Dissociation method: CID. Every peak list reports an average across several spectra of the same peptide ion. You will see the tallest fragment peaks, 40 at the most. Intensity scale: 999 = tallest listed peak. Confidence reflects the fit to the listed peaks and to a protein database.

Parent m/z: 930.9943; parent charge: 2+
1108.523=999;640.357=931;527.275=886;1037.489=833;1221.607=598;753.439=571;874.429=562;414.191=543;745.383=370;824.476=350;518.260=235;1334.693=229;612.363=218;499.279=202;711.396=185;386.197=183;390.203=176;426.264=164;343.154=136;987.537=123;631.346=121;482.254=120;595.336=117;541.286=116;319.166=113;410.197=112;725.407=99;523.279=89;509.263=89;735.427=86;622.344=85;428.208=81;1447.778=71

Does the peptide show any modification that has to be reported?
None to report.

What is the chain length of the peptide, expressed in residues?
18 amino acid residues.

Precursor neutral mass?
Using (m/z − 1.00728) × 2, the mass is 1859.974 Da.

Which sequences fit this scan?
DVAGALLLAYENLQASGR, 99%

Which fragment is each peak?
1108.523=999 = y(10);640.357=931 = b(7);527.275=886 = b(6);1037.489=833 = y(9);1221.607=598 = y(11);753.439=571 = b(8);874.429=562 = y(8);414.191=543 = b(5);745.383=370 = y(7);824.476=350 = b(9);518.260=235 = y(5);1334.693=229 = y(12);612.363=218 = a(7);499.279=202 = a(6);711.396=185 = n/a;386.197=183 = a(5);390.203=176 = y(4);426.264=164 = n/a;343.154=136 = b(4);987.537=123 = b(10);631.346=121 = y(6);482.254=120 = n/a;595.336=117 = n/a;541.286=116 = n/a;319.166=113 = y(3);410.197=112 = n/a;725.407=99 = n/a;523.279=89 = n/a;509.263=89 = b(6)-H2O;735.427=86 = b(8)-H2O;622.344=85 = b(7)-H2O;428.208=81 = n/a;1447.778=71 = y(13)

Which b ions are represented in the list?
b4, b5, b6, b7, b8, b9 and b10.

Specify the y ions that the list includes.
y3, y4, y5, y6, y7, y8, y9, y10, y11, y12 and y13.